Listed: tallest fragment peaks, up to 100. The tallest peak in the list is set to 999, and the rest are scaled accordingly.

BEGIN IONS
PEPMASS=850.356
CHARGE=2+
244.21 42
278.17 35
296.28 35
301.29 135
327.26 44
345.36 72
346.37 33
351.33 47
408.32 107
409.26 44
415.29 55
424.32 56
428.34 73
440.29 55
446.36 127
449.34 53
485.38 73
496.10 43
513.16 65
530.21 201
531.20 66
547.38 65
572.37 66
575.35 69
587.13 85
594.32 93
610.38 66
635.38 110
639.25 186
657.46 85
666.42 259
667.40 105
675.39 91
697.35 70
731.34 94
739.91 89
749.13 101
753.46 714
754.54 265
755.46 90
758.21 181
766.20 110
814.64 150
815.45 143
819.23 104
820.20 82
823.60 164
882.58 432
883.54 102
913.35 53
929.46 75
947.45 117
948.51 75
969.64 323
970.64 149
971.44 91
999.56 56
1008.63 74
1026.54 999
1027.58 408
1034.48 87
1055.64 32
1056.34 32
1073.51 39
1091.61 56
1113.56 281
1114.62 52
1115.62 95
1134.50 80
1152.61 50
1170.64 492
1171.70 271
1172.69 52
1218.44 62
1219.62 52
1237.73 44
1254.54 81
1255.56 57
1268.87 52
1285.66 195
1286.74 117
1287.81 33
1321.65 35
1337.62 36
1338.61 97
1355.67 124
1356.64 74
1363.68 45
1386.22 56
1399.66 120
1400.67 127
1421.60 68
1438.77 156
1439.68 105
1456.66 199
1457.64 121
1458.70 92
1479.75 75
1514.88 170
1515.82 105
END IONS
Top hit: [Carbamidomethyl]-GADNDGSGSESGYTTPK
Probability correct: 55%
Other candidates: GAD[Carbamidomethyl]NDGSGSESGYTTPK, probability 10%; other, probability 35%
The peaks do not settle the modification site.
Peak annotations under the best match:
- 244.21: y2
- 301.29: b3
- 327.26: y3-18
- 345.36: y3
- 415.29: b4
- 428.34: y4-18
- 446.36: y4
- 485.38: y9^2
- 530.21: b5
- 531.20: b5+i
- 657.46: b7-17
- 666.42: y6
- 667.40: y6+i
- 731.34: b8
- 753.46: y7
- 754.54: y7+i
- 758.21: y15^2
- 882.58: y8
- 883.54: y8+i
- 929.46: b10-18
- 947.45: b10
- 948.51: b10+i
- 969.64: y9
- 970.64: y9+i
- 1008.63: y10-18
- 1026.54: y10
- 1027.58: y10+i
- 1034.48: b11
- 1073.51: b12-18
- 1091.61: b12
- 1113.56: y11
- 1114.62: y11+i
- 1152.61: y12-18
- 1170.64: y12
- 1171.70: y12+i
- 1254.54: b13
- 1255.56: b13+i
- 1285.66: y13
- 1286.74: y13+i
- 1337.62: b14-18
- 1338.61: b14-17
- 1355.67: b14
- 1356.64: b14+i
- 1399.66: y14
- 1400.67: y14+i
- 1456.66: b15
- 1457.64: b15+i

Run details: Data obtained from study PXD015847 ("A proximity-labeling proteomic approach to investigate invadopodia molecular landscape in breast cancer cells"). This one is from Homo sapiens. Conditions of this sample: strain: MDA-MB-231; material: cells; extract: avidin pulldown of biotinylated proteins. The protease used was trypsin. These spectra were measured on LTQ Orbitrap Velos. Fragment masses are of low resolution, good to about 0.5 m/z.